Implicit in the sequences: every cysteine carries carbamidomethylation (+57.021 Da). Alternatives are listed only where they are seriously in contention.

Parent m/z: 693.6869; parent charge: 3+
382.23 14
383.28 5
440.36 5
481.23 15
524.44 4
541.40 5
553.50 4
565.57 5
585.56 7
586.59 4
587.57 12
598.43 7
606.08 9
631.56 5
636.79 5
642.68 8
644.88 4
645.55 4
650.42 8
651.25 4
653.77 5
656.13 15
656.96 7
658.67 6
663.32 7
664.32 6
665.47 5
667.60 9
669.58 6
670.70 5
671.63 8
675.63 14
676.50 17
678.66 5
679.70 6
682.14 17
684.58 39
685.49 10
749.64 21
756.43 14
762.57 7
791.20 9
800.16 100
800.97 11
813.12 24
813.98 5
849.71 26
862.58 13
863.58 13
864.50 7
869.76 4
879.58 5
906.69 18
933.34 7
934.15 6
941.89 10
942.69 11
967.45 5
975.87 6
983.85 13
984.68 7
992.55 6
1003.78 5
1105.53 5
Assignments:
y_5	541.40
y_7	756.43
y_11²⁺	585.56
y_14²⁺	749.64
y_15²⁺	800.16
y_16²⁺	849.71
y_17²⁺	906.69
y_18²⁺	941.89
b_4	382.23
b_5	481.23
b_12²⁺	606.08
b_4 M+1	383.28
Call: [+26.0157]-LGANVTVNDGKDLSQDAHAK, 0.85; else anything else, 0.15
Calculated mass: 2078.0392 Da
Precursor error: -0.2 ppm
Intensity explained: 36%
Backbone bonds with an ion: 9 of 19
Protein match: UDP-N-acetylmuramoylalanine--D-glutamate ligase (murD, A6QG83)
Location: 31-50
Organism: Staphylococcus aureus
Measured neutral mass: 2078.039 Da
Residues the ladder does not order: L1-G2, V7-D9, G10-D12, S14-Q15, D16-K20

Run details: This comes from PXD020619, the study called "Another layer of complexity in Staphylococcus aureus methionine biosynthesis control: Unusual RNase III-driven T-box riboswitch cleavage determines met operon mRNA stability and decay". Material from Staphylococcus aureus subsp. aureus str. Newman was analysed. Proteins were cut into peptides with trypsin. How were the ions fragmented? By CID. Expect fragment mass errors of up to 0.5 m/z.